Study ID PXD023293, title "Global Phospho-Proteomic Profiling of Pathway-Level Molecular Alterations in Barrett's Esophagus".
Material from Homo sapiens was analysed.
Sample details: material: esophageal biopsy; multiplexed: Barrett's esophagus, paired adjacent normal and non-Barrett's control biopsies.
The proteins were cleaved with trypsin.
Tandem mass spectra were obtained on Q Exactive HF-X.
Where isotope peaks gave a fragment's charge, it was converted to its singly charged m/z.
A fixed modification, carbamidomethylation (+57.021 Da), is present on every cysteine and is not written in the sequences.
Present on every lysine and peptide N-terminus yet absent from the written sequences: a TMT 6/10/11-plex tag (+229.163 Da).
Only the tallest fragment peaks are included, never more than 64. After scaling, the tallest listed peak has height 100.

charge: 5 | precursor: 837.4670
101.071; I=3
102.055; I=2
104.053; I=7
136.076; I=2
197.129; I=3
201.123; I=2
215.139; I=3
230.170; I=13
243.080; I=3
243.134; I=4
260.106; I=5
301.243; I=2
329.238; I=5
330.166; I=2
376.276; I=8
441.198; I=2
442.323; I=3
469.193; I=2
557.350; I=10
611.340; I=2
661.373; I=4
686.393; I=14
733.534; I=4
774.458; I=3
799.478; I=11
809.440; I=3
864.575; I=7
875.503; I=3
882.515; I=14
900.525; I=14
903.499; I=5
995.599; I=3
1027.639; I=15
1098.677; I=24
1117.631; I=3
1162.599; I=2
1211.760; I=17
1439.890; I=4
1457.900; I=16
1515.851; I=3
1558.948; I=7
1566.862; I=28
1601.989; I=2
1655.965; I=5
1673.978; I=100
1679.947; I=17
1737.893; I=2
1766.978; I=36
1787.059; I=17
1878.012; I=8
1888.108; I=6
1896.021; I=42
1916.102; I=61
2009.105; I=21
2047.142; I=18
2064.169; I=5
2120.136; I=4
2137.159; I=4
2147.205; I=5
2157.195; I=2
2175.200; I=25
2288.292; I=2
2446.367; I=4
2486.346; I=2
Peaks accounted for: {"376.28": "y1", "733.53": "y2", "864.58": "y3", "1027.64": "y4", "1098.68": "y5", "1211.76": "y6", "1566.86": "y9", "1679.95": "y10", "1766.98": "y11", "1896.02": "y12", "2009.11": "y13", "2137.16": "y14", "329.24": "b1", "442.32": "b2", "557.35": "b3", "686.39": "b4", "799.48": "b5", "900.53": "b6", "1457.90": "b9", "1558.95": "b10", "1673.98": "b11", "1787.06": "b12", "1916.10": "b13", "2047.14": "b14", "2175.20": "b15", "2288.29": "b16", "1878.01": "y12-H2O", "2120.14": "y14-NH3", "882.52": "b6-H2O", "995.60": "b7-H2O", "1439.89": "b9-H2O", "1655.97": "b11-H2O", "2157.20": "b15-H2O", "2486.35": "b18-H2O", "301.24": "a1", "1888.11": "a13", "2147.21": "a15", "197.13": "LT-H2O internal", "201.12": "LS internal", "215.14": "LT internal", "243.13": "EL internal", "260.11": "MQ internal", "330.17": "TDL internal", "469.19": "LN(-17.03)EE internal", "661.37": "SKTD internal", "101.07": "Q immonium", "102.06": "E immonium", "104.05": "M immonium", "136.08": "Y immonium", "230.17": "intact tag"}
Likeliest peptide: VLDELTLSKTDLEMQIESLN(-17.03)EELAYMKK (70%)
Neutral mass: 4182.299 Da